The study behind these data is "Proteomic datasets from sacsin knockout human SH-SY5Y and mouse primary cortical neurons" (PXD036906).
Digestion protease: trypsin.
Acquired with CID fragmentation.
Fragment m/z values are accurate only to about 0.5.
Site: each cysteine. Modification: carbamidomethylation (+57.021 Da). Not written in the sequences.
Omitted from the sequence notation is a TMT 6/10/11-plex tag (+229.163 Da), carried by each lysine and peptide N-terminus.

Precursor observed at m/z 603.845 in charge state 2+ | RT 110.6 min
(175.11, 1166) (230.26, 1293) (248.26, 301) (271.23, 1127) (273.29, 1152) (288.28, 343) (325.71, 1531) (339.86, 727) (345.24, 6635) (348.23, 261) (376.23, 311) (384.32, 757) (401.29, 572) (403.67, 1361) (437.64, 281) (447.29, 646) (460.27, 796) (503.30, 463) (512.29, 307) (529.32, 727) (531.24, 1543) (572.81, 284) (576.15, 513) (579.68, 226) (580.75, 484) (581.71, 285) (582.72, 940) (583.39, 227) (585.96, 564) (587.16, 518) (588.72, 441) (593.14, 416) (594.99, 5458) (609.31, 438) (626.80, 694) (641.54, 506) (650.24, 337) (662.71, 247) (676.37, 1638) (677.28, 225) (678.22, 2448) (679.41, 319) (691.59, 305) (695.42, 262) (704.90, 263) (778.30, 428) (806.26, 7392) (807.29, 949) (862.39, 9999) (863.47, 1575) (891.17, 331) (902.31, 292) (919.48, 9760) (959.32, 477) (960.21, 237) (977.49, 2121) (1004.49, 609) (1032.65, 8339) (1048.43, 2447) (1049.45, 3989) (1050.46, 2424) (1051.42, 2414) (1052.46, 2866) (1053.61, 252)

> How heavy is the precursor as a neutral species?
Take the m/z, subtract 1.00728, multiply what remains by 2, and you get 1205.675 Da.

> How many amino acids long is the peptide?
7 residues in total.

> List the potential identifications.
DWFQLLR, probability 99%

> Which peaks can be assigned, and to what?
mz,ion
175.11,y1
271.23,y2-NH3
288.28,y2
345.24,b1
384.32,y3-NH3
401.29,y3
503.30,a2
512.29,y4-NH3
529.32,y4
531.24,b2
594.99,precursor-H2O++
650.24,a3
676.37,y5
677.28,y5 isotope
678.22,b3
679.41,b3 isotope
806.26,b4
807.29,b4 isotope
862.39,y6
863.47,y6 isotope
902.31,b5-NH3
919.48,b5
1004.49,a6
1032.65,b6

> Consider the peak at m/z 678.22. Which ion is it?
The identity of the m/z 678.22 peak is b3: the first 3 residues (DWF), charge 1+.

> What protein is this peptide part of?
Testican-2 (Spock2, Q9ER58), residues 213 to 219.